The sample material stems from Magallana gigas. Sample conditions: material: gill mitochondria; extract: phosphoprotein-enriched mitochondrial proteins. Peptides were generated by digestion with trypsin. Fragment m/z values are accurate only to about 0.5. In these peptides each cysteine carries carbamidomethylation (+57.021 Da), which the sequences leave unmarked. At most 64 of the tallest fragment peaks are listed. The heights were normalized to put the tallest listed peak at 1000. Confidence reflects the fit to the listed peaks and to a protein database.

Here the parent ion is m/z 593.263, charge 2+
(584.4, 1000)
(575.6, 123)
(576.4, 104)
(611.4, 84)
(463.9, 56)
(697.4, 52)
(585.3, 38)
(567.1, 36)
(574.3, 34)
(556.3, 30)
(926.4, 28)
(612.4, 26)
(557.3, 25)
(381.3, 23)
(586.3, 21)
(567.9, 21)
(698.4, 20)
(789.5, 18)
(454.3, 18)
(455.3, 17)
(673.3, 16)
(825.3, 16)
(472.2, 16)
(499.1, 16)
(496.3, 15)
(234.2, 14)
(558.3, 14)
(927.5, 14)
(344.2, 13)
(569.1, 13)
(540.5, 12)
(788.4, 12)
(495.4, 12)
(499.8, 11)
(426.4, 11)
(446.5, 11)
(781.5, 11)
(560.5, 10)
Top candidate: QMTQNSDFSK
Confidence: confident, 99%
Other possibilities: none
Mods: none; Molecular formula: C48H76N14O19S; Matched intensity: 61%; Bond coverage: 5 of 9; Observed mass: 1184.511 Da; Stretches of unproven order: Q1-M2, T3-Q4, N5-S6, S9-K10
Annotated peaks: [(584.4, "parent-H2O++"), (463.9, "y8++"), (697.4, "y6"), (926.4, "y8"), (381.3, "y3"), (698.4, "y6 iso1"), (496.3, "y4"), (234.2, "y2"), (927.5, "y8 iso1")]